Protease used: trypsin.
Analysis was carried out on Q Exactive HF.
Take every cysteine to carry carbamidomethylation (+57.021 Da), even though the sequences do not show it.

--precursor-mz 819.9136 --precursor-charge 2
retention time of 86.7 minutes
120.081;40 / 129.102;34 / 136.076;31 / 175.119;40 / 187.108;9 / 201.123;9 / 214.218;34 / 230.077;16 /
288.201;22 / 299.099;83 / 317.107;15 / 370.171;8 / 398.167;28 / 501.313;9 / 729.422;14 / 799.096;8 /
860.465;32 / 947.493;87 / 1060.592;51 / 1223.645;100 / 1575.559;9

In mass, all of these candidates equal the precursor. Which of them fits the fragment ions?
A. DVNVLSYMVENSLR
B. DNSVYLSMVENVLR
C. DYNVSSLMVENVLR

DNSVYLSMVENVLR, choice B.

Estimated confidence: 0.99
Assigned peaks: 175.119 is y1; 288.201 is y2; 501.313 is y4; 729.422 is y6; 860.465 is y7; 947.493 is y8; 1060.592 is y9; 1223.645 is y10; 230.077 is b2; 317.107 is b3; 299.099 is b3-H2O; 398.167 is b4-H2O; 187.108 is internal SV; 201.123 is internal LS; 136.076 is imm. Y